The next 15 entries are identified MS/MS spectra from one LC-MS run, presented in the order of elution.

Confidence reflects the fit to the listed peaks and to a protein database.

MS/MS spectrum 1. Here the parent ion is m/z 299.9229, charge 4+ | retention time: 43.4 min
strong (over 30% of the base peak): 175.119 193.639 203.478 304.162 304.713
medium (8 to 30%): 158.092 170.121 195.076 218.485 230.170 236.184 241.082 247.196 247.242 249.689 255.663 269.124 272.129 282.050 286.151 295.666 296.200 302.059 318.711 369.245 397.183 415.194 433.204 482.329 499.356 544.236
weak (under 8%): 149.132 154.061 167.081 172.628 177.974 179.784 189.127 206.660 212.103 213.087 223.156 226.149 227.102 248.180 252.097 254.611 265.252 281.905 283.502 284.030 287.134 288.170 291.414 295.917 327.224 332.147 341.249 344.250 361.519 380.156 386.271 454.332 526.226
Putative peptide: [TMT6plex]-RLHQEER
Confidence in the match: very strong, 99%
Other possibilities: none found
PTMs: a TMT 6/10/11-plex tag on the N-terminus
Chemical formula: C47[13C]4H86N17[15N]O15
Monoisotopic mass: 1195.6625 Da
Intensity explained: 38%
From protein: Septin-10 (SEPTIN10, Q9P0V9)
Residues: 397-403
Matched peaks: 158.092 = y1-17 | 175.119 = y1 | 193.639 = b1(2+) | 230.170 = tag ion | 272.129 = y4-18(2+) | 286.151 = y2-18 | 287.134 = y2-17 | 295.666 = prec-17(4+) | 295.917 = prec-17(4+) isotope | 304.162 = y2 | 318.711 = b3(2+) | 386.271 = b1 | 415.194 = y3-18 | 433.204 = y3 | 482.329 = b2-17 | 499.356 = b2 | 544.236 = y4-17

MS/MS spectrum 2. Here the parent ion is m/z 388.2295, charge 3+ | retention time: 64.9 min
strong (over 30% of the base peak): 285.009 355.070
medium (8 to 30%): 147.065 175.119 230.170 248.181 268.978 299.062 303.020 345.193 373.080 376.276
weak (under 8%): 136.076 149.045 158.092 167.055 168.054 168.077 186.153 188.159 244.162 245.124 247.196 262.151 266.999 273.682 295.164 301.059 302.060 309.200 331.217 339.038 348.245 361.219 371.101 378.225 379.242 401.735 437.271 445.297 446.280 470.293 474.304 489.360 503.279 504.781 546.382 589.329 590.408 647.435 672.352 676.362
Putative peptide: [TMT6plex]-TRSDIVSR
Confidence in the match: very strong, 99%
Other possibilities: none found
PTMs: a TMT 6/10/11-plex tag on the N-terminus
Chemical formula: C45[13C]4H88N15[15N]O16
Monoisotopic mass: 1161.6669 Da
Intensity explained: 24%
From protein: Protein disulfide-isomerase A6 (PDIA6, Q15084)
Residues: 257-264
Matched peaks: 158.092 = y1-17 | 175.119 = y1 | 230.170 = tag ion | 244.162 = b2(2+) | 245.124 = y2-17 | 262.151 = y2 | 331.217 = b1 | 345.193 = b4(2+) | 361.219 = y3 | 401.735 = b5(2+) | 470.293 = b2-17 | 474.304 = y4 | 589.329 = y5 | 672.352 = b4-17 | 676.362 = y6

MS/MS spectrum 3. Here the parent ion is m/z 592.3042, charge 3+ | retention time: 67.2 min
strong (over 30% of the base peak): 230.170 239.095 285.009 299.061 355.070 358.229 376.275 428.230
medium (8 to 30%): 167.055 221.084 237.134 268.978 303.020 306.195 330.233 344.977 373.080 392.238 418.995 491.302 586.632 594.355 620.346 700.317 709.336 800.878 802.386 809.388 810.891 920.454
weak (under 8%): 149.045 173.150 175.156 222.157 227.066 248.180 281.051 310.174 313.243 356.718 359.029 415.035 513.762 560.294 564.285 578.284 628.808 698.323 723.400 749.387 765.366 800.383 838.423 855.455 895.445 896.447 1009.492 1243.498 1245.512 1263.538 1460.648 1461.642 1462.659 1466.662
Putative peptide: [TMT6plex]-QPREDGNEEDK[TMT6plex]
Confidence in the match: very strong, 99%
Other possibilities: none found
PTMs: a TMT 6/10/11-plex tag on the N-terminus and a TMT 6/10/11-plex tag on K11
Chemical formula: C67[13C]8H121N19[15N]2O28
Monoisotopic mass: 1773.8899 Da
Intensity explained: 38%
From protein: Y-box-binding protein 1 (YBX1, P67809)
Residues: 254-264
Matched peaks: 230.170 = tag ion | 306.195 = b3(2+) | 330.233 = a1 | 358.229 = b1 | 376.275 = y1 | 428.230 = b5(2+) | 491.302 = y2 | 513.762 = b7(2+) | 578.284 = b8(2+) | 586.632 = prec-17(3+) | 594.355 = b3-17 | 620.346 = y3 | 700.317 = b10(2+) | 709.336 = y10(2+) | 723.400 = b4-17 | 749.387 = y4 | 838.423 = b5-17 | 855.455 = b5 | 895.445 = b6-17 | 920.454 = y6 | 1009.492 = b7-17

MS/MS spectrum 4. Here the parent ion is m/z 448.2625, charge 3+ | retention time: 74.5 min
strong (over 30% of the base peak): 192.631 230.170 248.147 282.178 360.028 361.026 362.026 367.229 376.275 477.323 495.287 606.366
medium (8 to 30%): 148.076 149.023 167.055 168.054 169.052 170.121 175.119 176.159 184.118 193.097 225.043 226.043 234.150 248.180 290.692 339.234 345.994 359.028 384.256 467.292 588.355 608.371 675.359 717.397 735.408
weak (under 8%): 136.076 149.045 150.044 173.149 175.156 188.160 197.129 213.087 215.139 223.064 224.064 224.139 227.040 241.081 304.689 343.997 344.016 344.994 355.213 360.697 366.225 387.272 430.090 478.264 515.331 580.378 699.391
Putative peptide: [TMT6plex]-HQLEETK[TMT6plex]
Confidence in the match: very strong, 99%
Other possibilities: none found
PTMs: a TMT 6/10/11-plex tag on the N-terminus and a TMT 6/10/11-plex tag on K7
Chemical formula: C53[13C]8H101N13[15N]2O18
Monoisotopic mass: 1341.7658 Da
Intensity explained: 48%
From protein: Oxysterol-binding protein 1 (OSBP, P22059)
Residues: 396-402
Matched peaks: 184.118 = b1(2+) | 230.170 = tag ion | 248.147 = b2(2+) | 304.689 = b3(2+) | 339.234 = a1 | 360.697 = b4-17(2+) | 367.229 = b1 | 376.275 = y1 | 467.292 = a2 | 477.323 = y2 | 478.264 = b2-17 | 495.287 = b2 | 580.378 = a3 | 588.355 = y3-18 | 606.366 = y3 | 608.371 = b3 | 717.397 = y4-18 | 735.408 = y4

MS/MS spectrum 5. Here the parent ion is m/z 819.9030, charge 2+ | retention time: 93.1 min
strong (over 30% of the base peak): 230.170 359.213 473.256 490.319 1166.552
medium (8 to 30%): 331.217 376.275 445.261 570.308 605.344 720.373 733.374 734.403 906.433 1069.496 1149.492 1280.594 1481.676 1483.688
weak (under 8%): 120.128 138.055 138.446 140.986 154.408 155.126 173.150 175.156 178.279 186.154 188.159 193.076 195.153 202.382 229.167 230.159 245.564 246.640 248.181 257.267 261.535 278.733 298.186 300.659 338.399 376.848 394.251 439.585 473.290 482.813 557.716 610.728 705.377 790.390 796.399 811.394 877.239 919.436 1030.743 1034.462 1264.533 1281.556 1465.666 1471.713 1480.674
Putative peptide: [TMT6plex]-ENPYGEDDNK[TMT6plex]
Confidence in the match: very strong, 99%
Other possibilities: none found
PTMs: a TMT 6/10/11-plex tag on the N-terminus and a TMT 6/10/11-plex tag on K10
Chemical formula: C64[13C]8H109N15[15N]2O26
Monoisotopic mass: 1637.7939 Da
Intensity explained: 76%
From protein: Integrator complex subunit 14 (INTS14, Q96SY0)
Residues: 377-386
Matched peaks: 230.170 = tag ion | 331.217 = a1 | 359.213 = b1 | 376.275 = y1 | 445.261 = a2 | 473.256 = b2 | 473.290 = y2-17 | 490.319 = y2 | 570.308 = b3 | 605.344 = y3 | 705.377 = a4 | 720.373 = y4 | 733.374 = b4 | 790.390 = b5 | 811.394 = prec-17(2+) | 906.433 = y6 | 919.436 = b6 | 1034.462 = b7 | 1069.496 = y7 | 1149.492 = b8 | 1166.552 = y8 | 1280.594 = y9

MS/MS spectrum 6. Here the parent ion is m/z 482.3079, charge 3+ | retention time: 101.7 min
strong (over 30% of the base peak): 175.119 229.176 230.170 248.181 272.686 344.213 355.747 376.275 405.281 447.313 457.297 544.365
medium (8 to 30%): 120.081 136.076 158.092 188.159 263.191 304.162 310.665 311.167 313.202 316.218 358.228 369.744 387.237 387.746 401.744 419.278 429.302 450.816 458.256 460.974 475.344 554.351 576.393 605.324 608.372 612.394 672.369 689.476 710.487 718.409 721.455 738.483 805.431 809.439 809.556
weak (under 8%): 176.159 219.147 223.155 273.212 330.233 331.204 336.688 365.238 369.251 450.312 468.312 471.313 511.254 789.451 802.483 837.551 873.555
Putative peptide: [TMT6plex]-RVM[Oxidation]GLVPAK[TMT6plex]
Confidence in the match: strong, 95%
Other possibilities: none found
PTMs: a TMT 6/10/11-plex tag on the N-terminus, oxidation on M3 and a TMT 6/10/11-plex tag on K9
Chemical formula: C59[13C]8H119N15[15N]2O15S
Monoisotopic mass: 1443.9001 Da
Intensity explained: 36%
From protein: Fatty acid synthase (FASN, P49327)
Residues: 1612-1620
Matched peaks: 230.170 = tag ion | 272.686 = y3(2+) | 336.688 = b4-17(2+) | 376.275 = y1 | 401.744 = b5(2+) | 429.302 = y2-18 | 447.313 = y2 | 460.974 = prec-64(3+) | 468.312 = b2-17 | 544.365 = y3 | 672.369 = b4-17 | 738.483 = b5-64 | 802.483 = b5 | 837.551 = b6-64

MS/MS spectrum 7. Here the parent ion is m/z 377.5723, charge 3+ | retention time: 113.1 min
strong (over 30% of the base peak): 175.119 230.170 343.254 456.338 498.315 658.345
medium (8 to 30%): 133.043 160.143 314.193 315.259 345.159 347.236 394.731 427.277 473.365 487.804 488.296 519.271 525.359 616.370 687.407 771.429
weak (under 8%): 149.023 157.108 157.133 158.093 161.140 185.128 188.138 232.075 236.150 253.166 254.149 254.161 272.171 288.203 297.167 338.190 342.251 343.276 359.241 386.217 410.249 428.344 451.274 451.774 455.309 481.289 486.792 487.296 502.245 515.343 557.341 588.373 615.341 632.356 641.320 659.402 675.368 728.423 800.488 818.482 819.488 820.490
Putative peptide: [TMT6plex]-ILC[Carbamidomethyl]ALRR
Confidence in the match: strong, 90%
Other possibilities: [TMT6plex]-LLC[Carbamidomethyl]ALRR - very weak, 5%
Leucine and isoleucine cannot be told apart here.
PTMs: a TMT 6/10/11-plex tag on the N-terminus and carbamidomethylation on C3
Chemical formula: C46[13C]4H92N15[15N]O11S
Monoisotopic mass: 1129.6957 Da
Intensity explained: 70%
Matched peaks (first sequence): 133.043 = C(cam) immonium | 157.108 = y1-18 | 157.133 = internal-AL-28 | 158.093 = y1-17 | 175.119 = y1 | 185.128 = internal-AL | 230.170 = tag ion | 232.075 = internal-C[Carbamidomethyl]A | 314.193 = y2-17 | 315.259 = a1 | 338.190 = y5(2+) | 343.254 = b1 | 345.159 = internal-LC[Carbamidomethyl]A | 386.217 = y6-17(2+) | 394.731 = y6(2+) | 427.277 = y3-17 | 428.344 = a2 | 456.338 = b2 | 498.315 = y4-17 | 515.343 = y4 | 588.373 = a3 | 616.370 = b3 | 658.345 = y5-17 | 675.368 = y5 | 687.407 = b4 | 771.429 = y6-17 | 800.488 = b5

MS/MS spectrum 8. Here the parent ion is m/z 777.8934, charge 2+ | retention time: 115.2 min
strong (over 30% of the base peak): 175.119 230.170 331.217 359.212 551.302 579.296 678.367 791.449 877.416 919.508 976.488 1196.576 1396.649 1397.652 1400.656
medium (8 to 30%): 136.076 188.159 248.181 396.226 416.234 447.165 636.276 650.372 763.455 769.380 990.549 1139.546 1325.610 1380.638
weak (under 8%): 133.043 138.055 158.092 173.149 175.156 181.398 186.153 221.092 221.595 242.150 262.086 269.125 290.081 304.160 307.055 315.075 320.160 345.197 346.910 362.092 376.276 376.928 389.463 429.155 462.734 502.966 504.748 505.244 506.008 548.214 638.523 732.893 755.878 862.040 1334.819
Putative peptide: [TMT6plex]-EGYVLQATC[Carbamidomethyl]ER
Confidence in the match: very strong, 99%
Other possibilities: none found
PTMs: a TMT 6/10/11-plex tag on the N-terminus and carbamidomethylation on C9
Chemical formula: C63[13C]4H108N17[15N]O22S
Monoisotopic mass: 1553.7711 Da
Intensity explained: 67%
From protein: Myosin phosphatase Rho-interacting protein (MPRIP, Q6WCQ1)
Residues: 716-726
Matched peaks: 133.043 = C(cam) immonium | 136.076 = Y immonium | 158.092 = y1-17 | 175.119 = y1 | 221.092 = internal-GY | 230.170 = tag ion | 242.150 = internal-LQ | 262.086 = internal-TC[Carbamidomethyl] | 290.081 = internal-C[Carbamidomethyl]E | 304.160 = y2 | 320.160 = internal-GYV | 331.217 = a1 | 359.212 = b1 | 416.234 = b2 | 447.165 = y3-17 | 548.214 = y4-17 | 551.302 = a3 | 579.296 = b3 | 636.276 = y5 | 650.372 = a4 | 678.367 = b4 | 763.455 = a5 | 769.380 = prec-17(2+) | 791.449 = b5 | 877.416 = y7 | 919.508 = b6 | 976.488 = y8 | 990.549 = b7 | 1139.546 = y9 | 1196.576 = y10

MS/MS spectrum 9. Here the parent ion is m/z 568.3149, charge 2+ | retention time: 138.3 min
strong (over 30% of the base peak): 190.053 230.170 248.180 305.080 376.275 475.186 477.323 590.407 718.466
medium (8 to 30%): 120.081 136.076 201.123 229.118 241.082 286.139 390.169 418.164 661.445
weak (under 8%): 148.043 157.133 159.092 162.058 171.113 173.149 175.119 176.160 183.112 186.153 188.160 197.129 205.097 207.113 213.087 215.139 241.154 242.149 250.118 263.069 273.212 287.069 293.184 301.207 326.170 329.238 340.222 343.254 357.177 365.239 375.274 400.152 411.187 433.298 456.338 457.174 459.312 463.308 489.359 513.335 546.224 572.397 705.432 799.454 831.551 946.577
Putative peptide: [Acetyl]-M[Oxidation]DLGAITK[TMT6plex]
Confidence in the match: very strong, 99%
Other possibilities: none found
PTMs: acetylation on the N-terminus, oxidation on M1 and a TMT 6/10/11-plex tag on K8
Chemical formula: C46[13C]4H87N10[15N]O16S
Monoisotopic mass: 1134.6158 Da
Intensity explained: 79%
From protein: Phosphoacetylglucosamine mutase (PGM3, O95394)
Residues: 1-8
Matched peaks: 162.058 = a1 | 171.113 = internal-LG | 190.053 = b1 | 197.129 = internal-IT-18 | 201.123 = internal-DL-28 | 215.139 = internal-IT | 229.118 = internal-DL | 230.170 = tag ion | 241.082 = b2-64 | 242.149 = internal-LGA | 286.139 = internal-DLG | 287.069 = b2-18 | 305.080 = b2 | 357.177 = internal-DLGA | 376.275 = y1 | 390.169 = a3 | 400.152 = b3-18 | 411.187 = b4-64 | 418.164 = b3 | 457.174 = b4-18 | 459.312 = y2-18 | 475.186 = b4 | 477.323 = y2 | 546.224 = b5 | 572.397 = y3-18 | 590.407 = y3 | 661.445 = y4 | 718.466 = y5 | 831.551 = y6 | 946.577 = y7

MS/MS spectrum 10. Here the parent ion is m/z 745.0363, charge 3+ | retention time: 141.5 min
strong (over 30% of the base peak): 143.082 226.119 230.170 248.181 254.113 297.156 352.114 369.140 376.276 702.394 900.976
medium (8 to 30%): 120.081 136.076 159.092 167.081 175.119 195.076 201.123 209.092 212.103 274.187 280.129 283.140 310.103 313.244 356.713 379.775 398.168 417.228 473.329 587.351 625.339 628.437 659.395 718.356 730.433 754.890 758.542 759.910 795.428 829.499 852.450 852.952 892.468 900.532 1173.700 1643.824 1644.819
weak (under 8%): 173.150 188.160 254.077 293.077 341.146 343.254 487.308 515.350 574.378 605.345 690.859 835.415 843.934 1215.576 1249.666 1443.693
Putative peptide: [Acetyl]-M[Oxidation]QDPNADTEWNDILRK[TMT6plex]
Confidence in the match: strong, 90%
Other possibilities: none found
PTMs: acetylation on the N-terminus, oxidation on M1 and a TMT 6/10/11-plex tag on K16
Chemical formula: C92[13C]4H150N25[15N]O33S
Monoisotopic mass: 2232.0684 Da
Intensity explained: 47%
From protein: Phosducin-like protein 3 (PDCL3, Q9H2J4)
Residues: 1-16
Matched peaks: 159.092 = W immonium | 230.170 = tag ion | 254.113 = b2-64 | 283.140 = internal-PNA | 341.146 = internal-QDP | 369.140 = b3-64 | 376.276 = y1 | 379.775 = y4(2+) | 398.168 = internal-DPNA | 515.350 = y2-17 | 587.351 = y7(2+) | 628.437 = y3-17 | 702.394 = y9(2+) | 758.542 = y4 | 759.910 = y10(2+) | 795.428 = y11(2+) | 843.934 = y12-17(2+) | 852.450 = y12(2+) | 852.952 = y12(2+) isotope | 892.468 = y13-17(2+) | 900.976 = y13(2+) | 1173.700 = y7

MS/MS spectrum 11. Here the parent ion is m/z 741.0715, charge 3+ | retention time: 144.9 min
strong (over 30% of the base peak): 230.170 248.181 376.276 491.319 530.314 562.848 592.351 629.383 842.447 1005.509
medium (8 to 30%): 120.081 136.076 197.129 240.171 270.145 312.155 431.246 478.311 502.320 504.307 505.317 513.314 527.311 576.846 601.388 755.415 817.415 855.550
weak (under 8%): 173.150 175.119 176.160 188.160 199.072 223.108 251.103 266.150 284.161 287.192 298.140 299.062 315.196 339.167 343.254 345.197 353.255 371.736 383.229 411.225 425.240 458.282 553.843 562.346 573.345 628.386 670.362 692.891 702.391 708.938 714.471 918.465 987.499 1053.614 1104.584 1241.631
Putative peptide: [TMT6plex]-GSGVVIIM[Oxidation]DVYSYSEK[TMT6plex]
Confidence in the match: strong, 90%
Other possibilities: none found
PTMs: a TMT 6/10/11-plex tag on the N-terminus, oxidation on M8 and a TMT 6/10/11-plex tag on K16
Chemical formula: C94[13C]8H163N19[15N]2O31S
Monoisotopic mass: 2220.1754 Da
Intensity explained: 56%
From protein: Peroxisomal multifunctional enzyme type 2 (HSD17B4, P51659)
Residues: 436-451
Matched peaks: 136.076 = Y immonium | 223.108 = internal-YS-28 | 230.170 = tag ion | 251.103 = internal-YS | 287.192 = b1 | 376.276 = y1 | 431.246 = b3 | 502.320 = a4 | 505.317 = y2 | 530.314 = b4 | 592.351 = y3 | 601.388 = a5 | 629.383 = b5 | 755.415 = y4 | 842.447 = y5 | 855.550 = b7 | 987.499 = y6-18 | 1005.509 = y6 | 1053.614 = b9-64 | 1104.584 = y7

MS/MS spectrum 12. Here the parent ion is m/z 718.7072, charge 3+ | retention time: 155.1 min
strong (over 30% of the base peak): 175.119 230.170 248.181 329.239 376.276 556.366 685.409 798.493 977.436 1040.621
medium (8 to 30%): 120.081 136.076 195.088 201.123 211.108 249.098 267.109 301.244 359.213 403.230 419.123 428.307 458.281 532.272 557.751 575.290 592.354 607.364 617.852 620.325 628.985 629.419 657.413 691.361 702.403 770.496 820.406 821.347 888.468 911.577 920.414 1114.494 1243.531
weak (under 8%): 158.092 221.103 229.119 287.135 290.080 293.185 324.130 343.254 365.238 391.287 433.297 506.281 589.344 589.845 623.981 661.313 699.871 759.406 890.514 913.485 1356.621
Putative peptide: [TMT6plex]-VVQELLEHGVC[Carbamidomethyl]EEVER
Confidence in the match: very strong, 99%
Other possibilities: none found
PTMs: a TMT 6/10/11-plex tag on the N-terminus and carbamidomethylation on C11
Chemical formula: C89[13C]4H153N24[15N]O31S
Monoisotopic mass: 2153.0990 Da
Intensity explained: 69%
From protein: DNA-directed DNA/RNA polymerase mu (POLM, Q9NP87)
Residues: 212-227
Matched peaks: 158.092 = y1-17 | 175.119 = y1 | 195.088 = internal-HG | 201.123 = internal-EV-28 | 211.108 = internal-EV-18 | 229.119 = internal-EV | 230.170 = tag ion | 249.098 = internal-EH-18 | 267.109 = internal-EH | 287.135 = y2-17 | 290.080 = internal-C[Carbamidomethyl]E | 301.244 = a1 | 324.130 = internal-EHG | 329.239 = b1 | 403.230 = y3 | 419.123 = internal-C[Carbamidomethyl]EE | 428.307 = b2 | 532.272 = y4 | 556.366 = b3 | 557.751 = y9(2+) | 589.344 = b8(2+) | 589.845 = b8(2+) isotope | 617.852 = b9(2+) | 657.413 = a4 | 661.313 = y5 | 685.409 = b4 | 770.496 = a5 | 798.493 = b5 | 821.347 = y6 | 911.577 = b6 | 920.414 = y7 | 977.436 = y8 | 1040.621 = b7 | 1114.494 = y9 | 1243.531 = y10 | 1356.621 = y11

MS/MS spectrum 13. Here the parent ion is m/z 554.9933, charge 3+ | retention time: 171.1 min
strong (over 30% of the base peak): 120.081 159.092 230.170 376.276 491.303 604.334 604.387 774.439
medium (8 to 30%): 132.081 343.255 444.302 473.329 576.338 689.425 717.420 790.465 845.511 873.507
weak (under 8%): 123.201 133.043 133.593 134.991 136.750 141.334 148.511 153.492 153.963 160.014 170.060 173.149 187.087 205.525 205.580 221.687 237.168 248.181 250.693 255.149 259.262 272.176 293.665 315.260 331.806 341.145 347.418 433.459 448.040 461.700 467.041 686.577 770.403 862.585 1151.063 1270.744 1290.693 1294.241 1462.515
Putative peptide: [TMT6plex]-LTC[Carbamidomethyl]LGVWLDK[TMT6plex]
Confidence in the match: very strong, 99%
Other possibilities: none found
PTMs: a TMT 6/10/11-plex tag on the N-terminus, carbamidomethylation on C3 and a TMT 6/10/11-plex tag on K10
Chemical formula: C71[13C]8H129N15[15N]2O19S
Monoisotopic mass: 1661.9580 Da
Intensity explained: 77%
From protein: p21-activated protein kinase-interacting protein 1 (PAK1IP1, Q9NWT1)
Residues: 296-305
Matched peaks: 133.043 = C(cam) immonium | 159.092 = W immonium | 230.170 = tag ion | 315.260 = a1 | 343.255 = b1 | 376.276 = y1 | 444.302 = b2 | 491.303 = y2 | 576.338 = a3 | 604.334 = b3 | 604.387 = y3 | 689.425 = a4 | 717.420 = b4 | 774.439 = b5 | 790.465 = y4 | 845.511 = a6 | 873.507 = b6

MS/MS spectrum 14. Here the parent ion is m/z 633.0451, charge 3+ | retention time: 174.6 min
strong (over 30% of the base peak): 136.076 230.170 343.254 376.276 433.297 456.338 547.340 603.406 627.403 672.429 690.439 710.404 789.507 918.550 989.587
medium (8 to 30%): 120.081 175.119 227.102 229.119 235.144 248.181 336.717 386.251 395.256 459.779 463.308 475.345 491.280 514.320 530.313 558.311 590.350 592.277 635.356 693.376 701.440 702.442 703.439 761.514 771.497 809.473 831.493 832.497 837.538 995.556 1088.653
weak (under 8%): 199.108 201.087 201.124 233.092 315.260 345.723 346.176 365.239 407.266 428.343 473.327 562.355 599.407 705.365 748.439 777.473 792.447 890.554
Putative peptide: [TMT6plex]-LIFSVEAVVYNGK[TMT6plex]
Confidence in the match: very strong, 99%
Other possibilities: none found
PTMs: a TMT 6/10/11-plex tag on the N-terminus and a TMT 6/10/11-plex tag on K13
Chemical formula: C84[13C]8H147N17[15N]2O23
Monoisotopic mass: 1896.1126 Da
Intensity explained: 70%
From protein: Acetoacetyl-CoA synthetase (AACS, Q86V21)
Residues: 203-215
Matched peaks: 120.081 = F immonium | 136.076 = Y immonium | 201.087 = internal-EA | 201.124 = internal-VE-28 | 229.119 = internal-VE | 230.170 = tag ion | 315.260 = a1 | 343.254 = b1 | 376.276 = y1 | 428.343 = a2 | 433.297 = y2 | 456.338 = b2 | 530.313 = y3-17 | 547.340 = y3 | 603.406 = b3 | 672.429 = b4-18 | 690.439 = b4 | 693.376 = y4-17 | 710.404 = y4 | 761.514 = a5 | 771.497 = b5-18 | 789.507 = b5 | 792.447 = y5-17 | 809.473 = y5 | 890.554 = a6 | 918.550 = b6 | 989.587 = b7 | 1088.653 = b8

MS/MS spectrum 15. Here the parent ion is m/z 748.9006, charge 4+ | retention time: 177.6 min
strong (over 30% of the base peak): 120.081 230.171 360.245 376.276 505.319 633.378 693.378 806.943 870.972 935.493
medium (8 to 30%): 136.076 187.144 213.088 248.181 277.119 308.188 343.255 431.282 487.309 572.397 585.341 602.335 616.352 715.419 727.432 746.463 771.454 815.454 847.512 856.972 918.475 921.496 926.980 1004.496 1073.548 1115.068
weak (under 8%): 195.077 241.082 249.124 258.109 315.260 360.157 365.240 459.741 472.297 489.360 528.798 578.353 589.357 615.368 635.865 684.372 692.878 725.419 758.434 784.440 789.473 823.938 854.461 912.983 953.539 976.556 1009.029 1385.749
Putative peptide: [TMT6plex]-IEGLERELTDLNQEFETLQEK[TMT6plex]
Confidence in the match: very strong, 99%
Other possibilities: none found
PTMs: a TMT 6/10/11-plex tag on the N-terminus and a TMT 6/10/11-plex tag on K21
Chemical formula: C125[13C]8H216N30[15N]2O45
Monoisotopic mass: 2991.5806 Da
Intensity explained: 71%
From protein: Laminin subunit alpha-3 (LAMA3, Q16787)
Residues: 1888-1908
Matched peaks: 120.081 = F immonium | 230.171 = tag ion | 249.124 = internal-EF-28 | 258.109 = internal-QE | 277.119 = internal-EF | 308.188 = y3-18(2+) | 315.260 = a1 | 343.255 = b1 | 376.276 = y1 | 472.297 = b2 | 487.309 = y2-18 | 505.319 = y2 | 528.798 = b7(2+) | 585.341 = b8(2+) | 615.368 = y3-18 | 616.352 = y3-17 | 633.378 = y3 | 635.865 = b9(2+) | 684.372 = b10-18(2+) | 693.378 = b10(2+) | 746.463 = y4 | 771.454 = b5 | 806.943 = b12(2+) | 847.512 = y5 | 870.972 = b13(2+) | 926.980 = b14-17(2+) | 935.493 = b14(2+) | 976.556 = y6 | 1009.029 = b15(2+) | 1073.548 = b16(2+) | 1115.068 = b17-18(2+) | 1385.749 = b10

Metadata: The sample originates from Homo sapiens. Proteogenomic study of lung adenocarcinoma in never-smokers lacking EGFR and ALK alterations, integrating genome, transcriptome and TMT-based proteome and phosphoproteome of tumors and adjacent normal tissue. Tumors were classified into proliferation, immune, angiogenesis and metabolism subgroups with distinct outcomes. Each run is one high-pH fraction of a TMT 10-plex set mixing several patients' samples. The sample: material: lung tissue; clinical group: never-smoker lung adenocarcinoma without EGFR or ALK alteration; extract: tryptic peptides, high-pH reversed-phase fraction, global proteome; fraction: 2. Proteolysis was carried out with trypsin. Instrument: Q Exactive, HCD.